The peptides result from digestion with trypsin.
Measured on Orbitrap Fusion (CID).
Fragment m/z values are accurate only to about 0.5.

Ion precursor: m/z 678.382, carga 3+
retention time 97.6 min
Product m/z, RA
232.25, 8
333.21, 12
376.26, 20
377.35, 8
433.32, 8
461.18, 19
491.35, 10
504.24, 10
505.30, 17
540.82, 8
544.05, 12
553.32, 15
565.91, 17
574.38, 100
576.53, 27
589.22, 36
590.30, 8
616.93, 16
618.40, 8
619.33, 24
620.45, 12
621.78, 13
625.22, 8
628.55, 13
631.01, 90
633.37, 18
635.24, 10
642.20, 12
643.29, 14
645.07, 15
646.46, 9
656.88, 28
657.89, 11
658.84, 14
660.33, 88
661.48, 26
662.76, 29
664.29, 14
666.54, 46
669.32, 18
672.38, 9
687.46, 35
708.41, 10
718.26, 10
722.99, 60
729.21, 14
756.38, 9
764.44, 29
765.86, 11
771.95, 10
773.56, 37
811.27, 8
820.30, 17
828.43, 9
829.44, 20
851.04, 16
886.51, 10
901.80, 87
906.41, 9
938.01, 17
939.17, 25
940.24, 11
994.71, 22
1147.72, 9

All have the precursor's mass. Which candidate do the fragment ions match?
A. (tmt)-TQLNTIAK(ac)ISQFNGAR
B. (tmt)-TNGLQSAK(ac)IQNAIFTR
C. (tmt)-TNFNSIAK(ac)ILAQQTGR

(tmt)-TNFNSIAK(ac)ILAQQTGR, labeled C.

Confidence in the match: 99%
Explained peaks: 574.38 = b8^2+, 631.01 = b9^2+, 660.33 = y6, 901.80 = b14^2+, 722.99 = b11^2+, 773.56 = y7, 589.22 = y5, 687.46 = b10^2+, 661.48 = y6 iso1, 461.18 = y4, 851.04 = b13^2+, 643.29 = y6-NH3, 664.29 = y12^2+, 333.21 = y3, 886.51 = y8, 906.41 = b6, 756.38 = y7-NH3, 1147.72 = b8, 672.38 = p-H2O^3+, 232.25 = y2, 590.30 = y5 iso1